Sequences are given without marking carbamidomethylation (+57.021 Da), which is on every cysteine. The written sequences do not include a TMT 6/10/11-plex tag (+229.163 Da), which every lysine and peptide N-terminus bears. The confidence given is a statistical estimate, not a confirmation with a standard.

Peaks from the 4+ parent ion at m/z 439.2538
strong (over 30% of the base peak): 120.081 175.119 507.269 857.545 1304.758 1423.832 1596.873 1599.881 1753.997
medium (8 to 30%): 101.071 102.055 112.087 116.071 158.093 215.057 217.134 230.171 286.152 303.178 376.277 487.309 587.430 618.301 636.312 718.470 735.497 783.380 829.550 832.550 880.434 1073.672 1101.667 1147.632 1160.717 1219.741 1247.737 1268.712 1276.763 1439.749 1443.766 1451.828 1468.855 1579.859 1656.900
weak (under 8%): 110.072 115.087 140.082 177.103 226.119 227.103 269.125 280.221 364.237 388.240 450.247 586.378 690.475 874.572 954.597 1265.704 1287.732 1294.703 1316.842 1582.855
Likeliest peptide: KMRPFEGFQR
Confidence in the match: 99%
Calculated mass: 1752.9863 Da
Matched intensity: 61%
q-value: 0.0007
Protein match: Heterogeneous nuclear ribonucleoprotein U-like protein 1 (HNRNPUL1, Q9BUJ2)
Position in protein: 517-526
Peak assignments:
- 175.119: y1
- 303.178: y2
- 450.247: y3
- 507.269: y4
- 636.312: y5
- 783.380: y6
- 880.434: y7
- 587.430: b1
- 718.470: b2
- 874.572: b3
- 1247.737: b6
- 1304.758: b7
- 1451.828: b8
- 158.093: y1-NH3
- 286.152: y2-NH3
- 618.301: y5-H2O
- 857.545: b3-NH3
- 954.597: b4-NH3
- 1101.667: b5-NH3
- 1287.732: b7-NH3
- 690.475: a2
- 1219.741: a6
- 1276.763: a7
- 1423.832: a8
- 1753.997: parent
- 101.071: imm Q
- 102.055: imm E
- 112.087: imm R-NH3
- 120.081: imm F
- 230.171: tag ion

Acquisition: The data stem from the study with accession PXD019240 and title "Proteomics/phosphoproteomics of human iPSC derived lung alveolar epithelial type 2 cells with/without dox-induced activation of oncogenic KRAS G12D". The sample was taken from Homo sapiens. Recorded for this sample: strain: iPSC line with NKX2-1 GFP and SFTPC tdTomato reporters; material: iPSC-derived alveolar epithelial type 2 cells; genotype: doxycycline-inducible KRAS G12D in AAVS1; extract: whole proteome; tmt mix: doxycycline vs vehicle. Protein cleavage by trypsin. Measured on Q Exactive HF-X. Where isotope peaks gave a fragment's charge, it was converted to its singly charged m/z.